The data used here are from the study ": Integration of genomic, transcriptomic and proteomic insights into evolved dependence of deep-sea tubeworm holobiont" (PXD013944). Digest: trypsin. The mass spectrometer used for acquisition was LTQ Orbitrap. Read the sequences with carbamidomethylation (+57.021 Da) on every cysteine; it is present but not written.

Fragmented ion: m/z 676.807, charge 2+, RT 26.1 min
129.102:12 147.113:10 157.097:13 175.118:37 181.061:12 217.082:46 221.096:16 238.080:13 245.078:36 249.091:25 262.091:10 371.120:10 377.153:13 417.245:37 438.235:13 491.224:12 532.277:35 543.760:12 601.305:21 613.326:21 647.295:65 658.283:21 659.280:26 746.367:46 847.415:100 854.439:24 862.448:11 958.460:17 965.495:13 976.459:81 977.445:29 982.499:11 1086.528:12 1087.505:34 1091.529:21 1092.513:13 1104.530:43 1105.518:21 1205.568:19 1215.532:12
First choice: M[Oxidation]TQETVDDLER
ID confidence: secure, 99%
Matched intensity: 57%; Backbone bonds with an ion: 9 of 10; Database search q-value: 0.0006; Observed mass: 1351.599 Da
Ion assignments: {"y7": 847.415, "y8": 976.459, "y5": 647.295, "y6": 746.367, "y9": 1104.530, "y3": 417.245, "y1": 175.118, "y4": 532.277, "y9-17": 1087.505, "b2": 249.091, "y10": 1205.568, "y8-18": 958.460, "a2": 221.096, "b3": 377.153, "y9-18^2": 543.760}